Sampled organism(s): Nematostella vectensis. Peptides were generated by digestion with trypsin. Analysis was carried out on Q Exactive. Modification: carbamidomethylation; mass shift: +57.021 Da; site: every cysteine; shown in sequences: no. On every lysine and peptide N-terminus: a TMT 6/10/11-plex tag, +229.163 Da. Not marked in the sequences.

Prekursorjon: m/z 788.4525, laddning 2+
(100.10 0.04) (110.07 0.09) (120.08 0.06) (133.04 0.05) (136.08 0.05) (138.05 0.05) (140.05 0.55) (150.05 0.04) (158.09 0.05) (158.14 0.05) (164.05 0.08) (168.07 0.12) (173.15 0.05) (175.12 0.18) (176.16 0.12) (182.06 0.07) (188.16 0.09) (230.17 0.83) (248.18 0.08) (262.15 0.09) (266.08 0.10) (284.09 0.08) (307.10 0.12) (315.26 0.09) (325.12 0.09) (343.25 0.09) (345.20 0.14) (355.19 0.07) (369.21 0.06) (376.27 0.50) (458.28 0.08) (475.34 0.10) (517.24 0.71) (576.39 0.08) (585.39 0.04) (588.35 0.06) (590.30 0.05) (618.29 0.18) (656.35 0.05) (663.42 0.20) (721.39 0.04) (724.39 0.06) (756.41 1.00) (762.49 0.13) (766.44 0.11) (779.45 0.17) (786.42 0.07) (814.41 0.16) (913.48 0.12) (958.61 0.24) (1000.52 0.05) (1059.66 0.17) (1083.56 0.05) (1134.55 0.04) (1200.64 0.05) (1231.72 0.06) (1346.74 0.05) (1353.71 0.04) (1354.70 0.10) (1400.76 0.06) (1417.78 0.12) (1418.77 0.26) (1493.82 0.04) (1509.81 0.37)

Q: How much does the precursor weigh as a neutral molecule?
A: By the relation M = (m/z − 1.00728) × 2, M is 1574.890 Da.

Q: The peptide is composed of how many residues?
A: The peptide has 11 residues.

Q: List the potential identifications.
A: DGDTPVVSTVK
Match confidence: 99%

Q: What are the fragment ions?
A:
230.17: cleaved tag
345.20: b1+
376.27: y1+
475.34: y2+
517.24: b3+
576.39: y3+
590.30: a4+
618.29: b4+
663.42: y4+
762.49: y5+
779.45: parent-H2O++
786.42: a6+
814.41: b6+
913.48: b7+
958.61: y7+
1059.66: y8+
1231.72: y10+

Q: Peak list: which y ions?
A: y1, y2, y3, y4, y5, y7, y8 and y10.

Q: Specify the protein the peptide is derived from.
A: YSIRK signal domain/LPXTG anchor domain surface protein (NEMVEDRAFT_v1g54116, A7SEW6), residues 9 to 19.

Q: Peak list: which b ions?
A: b1, b3, b4, b6 and b7.